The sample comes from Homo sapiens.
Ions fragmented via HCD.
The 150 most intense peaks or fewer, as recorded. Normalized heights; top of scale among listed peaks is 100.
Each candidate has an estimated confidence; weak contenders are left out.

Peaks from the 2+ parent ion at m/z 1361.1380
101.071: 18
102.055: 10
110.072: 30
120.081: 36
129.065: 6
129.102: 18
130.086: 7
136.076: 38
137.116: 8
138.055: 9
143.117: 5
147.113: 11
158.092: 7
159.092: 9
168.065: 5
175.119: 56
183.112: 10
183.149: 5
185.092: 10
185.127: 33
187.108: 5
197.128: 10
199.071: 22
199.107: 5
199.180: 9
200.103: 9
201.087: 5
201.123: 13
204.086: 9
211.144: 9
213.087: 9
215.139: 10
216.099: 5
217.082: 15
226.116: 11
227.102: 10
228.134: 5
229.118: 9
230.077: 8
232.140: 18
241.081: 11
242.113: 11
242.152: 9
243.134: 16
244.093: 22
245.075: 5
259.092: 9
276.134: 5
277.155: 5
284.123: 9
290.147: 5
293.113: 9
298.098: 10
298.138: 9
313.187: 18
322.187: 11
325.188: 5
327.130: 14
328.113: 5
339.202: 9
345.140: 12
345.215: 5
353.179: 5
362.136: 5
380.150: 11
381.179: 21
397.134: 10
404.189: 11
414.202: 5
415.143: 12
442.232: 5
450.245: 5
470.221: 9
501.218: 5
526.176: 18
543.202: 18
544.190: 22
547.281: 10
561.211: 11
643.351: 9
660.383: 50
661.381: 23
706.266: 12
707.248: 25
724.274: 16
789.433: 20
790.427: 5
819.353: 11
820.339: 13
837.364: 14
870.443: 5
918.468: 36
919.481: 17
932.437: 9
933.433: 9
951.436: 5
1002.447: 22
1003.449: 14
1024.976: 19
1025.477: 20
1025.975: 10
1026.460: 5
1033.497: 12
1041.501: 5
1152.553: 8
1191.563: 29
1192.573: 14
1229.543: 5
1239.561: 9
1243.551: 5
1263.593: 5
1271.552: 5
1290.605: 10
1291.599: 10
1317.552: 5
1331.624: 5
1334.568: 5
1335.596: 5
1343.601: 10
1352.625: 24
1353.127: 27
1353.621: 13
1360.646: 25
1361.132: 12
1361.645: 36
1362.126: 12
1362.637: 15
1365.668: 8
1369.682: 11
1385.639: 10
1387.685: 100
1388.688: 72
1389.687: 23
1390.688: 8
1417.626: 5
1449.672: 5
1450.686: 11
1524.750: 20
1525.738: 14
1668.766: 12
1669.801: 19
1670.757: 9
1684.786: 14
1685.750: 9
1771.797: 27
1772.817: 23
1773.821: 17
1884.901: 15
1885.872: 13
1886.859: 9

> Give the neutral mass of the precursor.
The m/z less the proton mass (1.00728), all multiplied by 2, is 2720.261 Da.

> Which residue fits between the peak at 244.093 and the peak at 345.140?
Between the peaks lies a gap of 101.047, matching threonine (T), for which the residue mass is 101.048.

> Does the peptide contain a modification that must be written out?
Yes. To report: carbamidomethylation on C10.

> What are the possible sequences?
QDTSEYIISC(cam)HPVGTDEEPLQFR (confidence 0.99)

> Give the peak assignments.
1387.685 (y12+) | 1388.688 (y12+ iso1) | 175.119 (y1+) | 660.383 (y5+) | 136.076 (immonium Y) | 918.468 (y7+) | 1361.645 (prec++ iso1) | 120.081 (immonium F) | 110.072 (immonium H) | 1191.563 (y10+) | 1771.797 (y15+) | 1353.127 (prec-NH3++ iso1) | 707.248 (b6-NH3+) | 1352.625 (prec-NH3++) | 661.381 (y5+ iso1) | 1389.687 (y12+ iso2) | 244.093 (b2+) | 544.190 (b5-NH3+) | 199.071 (internal DT-H2O) | 789.433 (y6+) | 1524.750 (y13+) | 101.071 (a1+) | 543.202 (b5-H2O+) | 724.274 (b6+) | 1884.901 (y16+) | 217.082 (internal DT) | 837.364 (b7+) | 1192.573 (y10+ iso1) | 327.130 (b3-H2O+) | 1684.786 (y14+) | 820.339 (b7-NH3+) | 1353.621 (prec-NH3++ iso2) | 201.123 (internal IS) | 415.143 (b4-NH3+) | 1361.132 (prec++) | 706.266 (b6-H2O+) | 345.140 (b3+) | 1033.497 (y8+) | 561.211 (b5+) | 819.353 (b7-H2O+) | 1369.682 (y12-H2O+) | 322.187 (y2+) | 241.081 (internal EE-H2O) | 227.102 (internal EP) | 298.098 (internal C(cam)H) | 183.112 (internal IS-H2O) | 102.055 (immonium E) | 197.128 (internal PV) | 293.113 (internal EY) | 470.221 (internal PVGTD) | 339.202 (internal PLQ) | 242.152 (internal LQ) | 211.144 (internal PL) | 1670.757 (b15-H2O+) | 932.437 (b8-H2O+) | 259.092 (internal EE) | 643.351 (y5-NH3+) | 933.433 (b8-H2O+ iso1) | 1390.688 (y12+ iso3) | 158.092 (y1-NH3+) | 199.107 (internal EP-CO) | 1334.568 (b11+) | 450.245 (y3+) | 183.149 (internal PL-CO) | 216.099 (a2+) | 328.113 (b3-NH3+) | 277.155 (internal YI) | 276.134 (internal QF) | 1317.552 (b11-NH3+) | 245.075 (internal DE)

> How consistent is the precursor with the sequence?
The error is +8.3 ppm, given a calculated m/z of 1361.1267.

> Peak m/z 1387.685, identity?
The signal at m/z 1387.685 corresponds to y12+, namely the last 12 residues (PVGTDEEPLQFR), charge 1+.